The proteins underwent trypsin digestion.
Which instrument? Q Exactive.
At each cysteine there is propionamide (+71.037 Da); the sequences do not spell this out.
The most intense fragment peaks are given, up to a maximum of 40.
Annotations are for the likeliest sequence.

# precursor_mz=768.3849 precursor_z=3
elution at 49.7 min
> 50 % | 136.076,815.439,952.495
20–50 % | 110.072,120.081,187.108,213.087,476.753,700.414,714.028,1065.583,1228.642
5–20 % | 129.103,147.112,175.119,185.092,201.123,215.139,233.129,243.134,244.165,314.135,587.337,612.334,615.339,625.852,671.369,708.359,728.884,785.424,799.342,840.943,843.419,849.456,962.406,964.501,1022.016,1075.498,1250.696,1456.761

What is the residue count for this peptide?
19 residues.

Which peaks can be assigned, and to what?
y(1)+ = 175.119, y(6)+ = 700.414, y(7)+ = 815.439, y(8)+ = 952.495, y(8)++ = 476.753, y(9)+ = 1065.583, y(10)+ = 1228.642, y(11)++ = 671.369, y(12)+ = 1456.761, y(12)++ = 728.884, y(13)++ = 785.424, y(14)++ = 849.456, y(16)++ = 964.501, y(17)++ = 1022.016, y(18)+++ = 714.028, b(8)+ = 962.406, b(9)+ = 1075.498, y(14)-NH3++ = 840.943, a(2)+ = 233.129, internal-PD-CO = 185.092, internal-PD = 213.087, internal-PDT = 314.135, Imm-H = 110.072, Imm-Y = 136.076

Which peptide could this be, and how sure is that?
YPDTEQLDIYLHDLNGQLR, high, 99%